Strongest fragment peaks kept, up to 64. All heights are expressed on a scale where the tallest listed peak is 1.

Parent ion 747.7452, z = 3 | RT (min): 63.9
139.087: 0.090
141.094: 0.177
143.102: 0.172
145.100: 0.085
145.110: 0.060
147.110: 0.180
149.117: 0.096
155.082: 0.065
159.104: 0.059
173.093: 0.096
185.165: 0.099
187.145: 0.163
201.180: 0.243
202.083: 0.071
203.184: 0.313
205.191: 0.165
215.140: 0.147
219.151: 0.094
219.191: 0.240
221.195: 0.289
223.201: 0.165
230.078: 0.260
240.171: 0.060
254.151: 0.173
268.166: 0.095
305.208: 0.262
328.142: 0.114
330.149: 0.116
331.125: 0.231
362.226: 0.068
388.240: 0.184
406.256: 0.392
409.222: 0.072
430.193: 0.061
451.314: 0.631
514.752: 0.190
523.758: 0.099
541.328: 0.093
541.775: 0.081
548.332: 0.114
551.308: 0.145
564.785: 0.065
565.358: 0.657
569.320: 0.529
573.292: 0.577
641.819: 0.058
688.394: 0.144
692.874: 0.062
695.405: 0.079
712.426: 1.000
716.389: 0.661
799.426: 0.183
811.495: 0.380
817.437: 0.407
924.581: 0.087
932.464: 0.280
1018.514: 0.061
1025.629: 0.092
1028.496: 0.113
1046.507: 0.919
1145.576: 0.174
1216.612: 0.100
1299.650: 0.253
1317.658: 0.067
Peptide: (itraq8)-TYFTN(deam)NVATLVFNK(itraq8)
Posterior probability: 95%
Precursor mass error: -7.3 ppm
Explained intensity: 64%
Measured neutral mass: 2240.214 Da
Residues the ladder does not order: none
Peak identities:
* 155.08 = internal AT-H2O
* 173.09 = internal AT
* 187.15 = internal TL-CO
* 202.08 = internal N(deam)N-CO
* 215.14 = internal TL
* 230.08 = internal N(deam)N
* 331.13 = internal TN(deam)N
* 406.26 = b1+
* 430.19 = internal TN(deam)NV
* 451.31 = y1+
* 541.33 = a2+
* 548.33 = y2-NH3+
* 551.31 = b2-H2O+
* 565.36 = y2+
* 569.32 = b2+
* 688.39 = a3+
* 695.41 = y3-NH3+
* 712.43 = y3+
* 716.39 = b3+
* 799.43 = b4-H2O+
* 811.50 = y4+
* 817.44 = b4+
* 924.58 = y5+
* 932.46 = b5+
* 1018.51 = a6+
* 1025.63 = y6+
* 1028.50 = b6-H2O+
* 1046.51 = b6+
* 1145.58 = b7+
* 1216.61 = b8+
* 1299.65 = b9-H2O+
* 1317.66 = b9+

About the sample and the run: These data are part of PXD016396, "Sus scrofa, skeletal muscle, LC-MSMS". The sample originates from Sus scrofa domesticus. Recorded for this sample: run type: fraction series; strain: Duroc x Landrace x Large White crossbred; material: longissimus dorsi skeletal muscle; multiplexed diets: control (1.31% lysine), lysine deficiency (0.83% lysine), lysine rescue, pooled reference; fraction: 8. Protease for the digest: trypsin. The peptide ions were fragmented by HCD; the mass spectrometer was Orbitrap Fusion.